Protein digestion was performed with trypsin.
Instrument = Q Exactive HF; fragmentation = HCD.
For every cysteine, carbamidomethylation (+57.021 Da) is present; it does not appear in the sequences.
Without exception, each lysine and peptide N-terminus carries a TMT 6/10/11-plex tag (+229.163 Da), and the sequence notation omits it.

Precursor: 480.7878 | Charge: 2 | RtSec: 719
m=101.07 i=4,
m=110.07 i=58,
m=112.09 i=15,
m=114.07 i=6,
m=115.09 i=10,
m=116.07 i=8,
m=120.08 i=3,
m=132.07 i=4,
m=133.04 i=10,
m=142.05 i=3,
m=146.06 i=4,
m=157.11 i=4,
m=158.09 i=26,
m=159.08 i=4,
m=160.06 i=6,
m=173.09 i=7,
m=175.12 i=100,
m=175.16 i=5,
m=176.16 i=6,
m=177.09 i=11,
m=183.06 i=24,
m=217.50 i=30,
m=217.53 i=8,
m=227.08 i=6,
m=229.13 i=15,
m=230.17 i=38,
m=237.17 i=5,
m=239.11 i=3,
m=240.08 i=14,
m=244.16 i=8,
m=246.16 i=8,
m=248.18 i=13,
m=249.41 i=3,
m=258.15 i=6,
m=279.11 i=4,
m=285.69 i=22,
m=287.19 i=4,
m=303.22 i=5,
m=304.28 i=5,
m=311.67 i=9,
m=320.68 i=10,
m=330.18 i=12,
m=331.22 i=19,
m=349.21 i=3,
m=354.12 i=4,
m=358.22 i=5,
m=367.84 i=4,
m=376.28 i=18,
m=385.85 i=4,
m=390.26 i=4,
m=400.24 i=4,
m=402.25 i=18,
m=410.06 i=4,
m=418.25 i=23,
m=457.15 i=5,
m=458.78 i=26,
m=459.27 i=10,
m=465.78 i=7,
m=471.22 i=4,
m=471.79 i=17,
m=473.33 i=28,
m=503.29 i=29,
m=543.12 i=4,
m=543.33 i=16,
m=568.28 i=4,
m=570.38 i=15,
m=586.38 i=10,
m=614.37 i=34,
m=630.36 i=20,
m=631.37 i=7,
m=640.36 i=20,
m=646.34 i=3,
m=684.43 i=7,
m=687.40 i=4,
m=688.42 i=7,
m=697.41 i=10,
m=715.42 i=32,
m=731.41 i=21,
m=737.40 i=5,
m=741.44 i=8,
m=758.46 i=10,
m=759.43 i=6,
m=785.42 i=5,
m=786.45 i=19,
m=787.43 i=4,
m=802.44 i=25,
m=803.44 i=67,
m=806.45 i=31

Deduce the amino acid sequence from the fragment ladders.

Precursor (2+) at m/z 480.7878: neutral mass 959.561 Da.

The y-ion series, read from the C-terminus, with a start of 19.018 (water plus a proton):
y1 175.12: +156.10 = R
y2 246.16: +71.04 = A
y ion 543.33: +297.17 = a stretch that the mass alone does not identify
y ion 630.36: +87.03 = S
Remainder from the last y ion to MH+: 330.21 = T with the terminal +229.16

b ladder, read from the N-terminal end, beginning with a proton (1.007):
b1 331.22: +330.21 = T with the terminal +229.16
b2 418.25: +87.03 = S
b4 614.37: +196.12 = a mass that would fit P + V
b5 715.42: +101.05 = T
b6 786.45: +71.03 = A
Step from the last b ion to MH+ less water: 156.11 = R

Combined: TS[196.12]TAR. These steps give only the mass of each gap.

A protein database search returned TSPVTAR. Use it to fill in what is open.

Gap 196.12 -> PV (196.121)
The whole peptide comes to 959.560 Da, against 959.561 measured.

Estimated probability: 90%
Fragment annotation:
* 175.12 = y1
* 246.16 = y2
* 543.33 = y5
* 630.36 = y6
* 331.22 = b1
* 418.25 = b2
* 614.37 = b4
* 715.42 = b5
* 786.45 = b6
* 157.11 = y1-H2O
* 158.09 = y1-NH3
* 229.13 = y2-NH3
* 330.18 = y3-NH3
* 400.24 = b2-H2O
* 697.41 = b5-H2O
* 303.22 = a1
* 586.38 = a4
* 758.46 = a6
* 471.79 = prec-H2O 2+
* 112.09 = R-NH3 immonium
* 230.17 = cleaved tag